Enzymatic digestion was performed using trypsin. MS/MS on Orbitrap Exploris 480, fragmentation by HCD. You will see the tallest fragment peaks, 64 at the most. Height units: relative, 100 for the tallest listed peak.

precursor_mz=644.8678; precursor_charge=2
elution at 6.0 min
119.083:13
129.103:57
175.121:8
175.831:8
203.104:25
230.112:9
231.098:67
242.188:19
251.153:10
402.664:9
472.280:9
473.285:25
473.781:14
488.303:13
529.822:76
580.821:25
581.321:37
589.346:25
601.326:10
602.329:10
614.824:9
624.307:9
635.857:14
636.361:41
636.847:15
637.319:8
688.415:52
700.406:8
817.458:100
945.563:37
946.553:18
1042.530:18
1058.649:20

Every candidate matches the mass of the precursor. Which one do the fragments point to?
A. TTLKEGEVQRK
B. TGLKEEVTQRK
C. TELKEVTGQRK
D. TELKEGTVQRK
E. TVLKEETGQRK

Answer: C, TELKEVTGQRK. The b and y ion matches total 1 for A, 0 for B, 11 for C, 9 for D and 2 for E.

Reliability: very strong
Fragment annotation: 817.458 y7 | 529.822 y9++ | 231.098 b2 | 129.103 y1-H2O | 688.415 y6 | 636.361 parent-NH3++ | 945.563 y8 | 473.285 y8++ | 203.104 a2 | 589.346 y5 | 1058.649 y9 | 242.188 int(LK) | 635.857 parent-H2O++ | 488.303 y4 | 601.326 b5 | 472.280 b4 | 700.406 b6